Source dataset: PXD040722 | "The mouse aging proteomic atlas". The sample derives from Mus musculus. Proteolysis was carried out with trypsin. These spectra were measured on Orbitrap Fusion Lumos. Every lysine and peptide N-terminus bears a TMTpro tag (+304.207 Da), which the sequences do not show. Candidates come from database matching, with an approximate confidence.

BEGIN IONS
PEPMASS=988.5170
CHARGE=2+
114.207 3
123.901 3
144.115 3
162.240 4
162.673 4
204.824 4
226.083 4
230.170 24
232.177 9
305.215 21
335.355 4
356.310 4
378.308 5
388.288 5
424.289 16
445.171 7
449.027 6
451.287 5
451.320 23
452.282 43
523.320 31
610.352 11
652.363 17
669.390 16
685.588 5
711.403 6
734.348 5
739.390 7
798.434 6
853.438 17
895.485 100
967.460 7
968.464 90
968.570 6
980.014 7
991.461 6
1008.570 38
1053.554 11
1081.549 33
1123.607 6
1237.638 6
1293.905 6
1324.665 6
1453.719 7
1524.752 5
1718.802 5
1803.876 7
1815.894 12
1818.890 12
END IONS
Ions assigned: y1+ 451.320, y2+ 669.390, y3+ 798.434, y4+ 895.485, y5+ 1008.570, y7+ 1237.638, y9+ 1453.719, y10+ 1524.752, b1+ 452.282, b2+ 523.320, b3+ 610.352, b4+ 739.390, b5+ 853.438, b6+ 968.464, b7+ 1081.549, y2-NH3+ 652.363, a1+ 424.289, a4+ 711.403, a7+ 1053.554, int(PEW[+31.9898]) 445.171, cleaved tag 305.215
First choice: FASENDLPEW[+31.9898]K (90%)
PTMs: dioxidation on W10 | Molecular formula: C77[13C]14H136N16[15N]4O28 | Monoisotopic mass: 1975.0184 Da | Precursor error: +0.5 ppm | Neutral mass: 1975.019 Da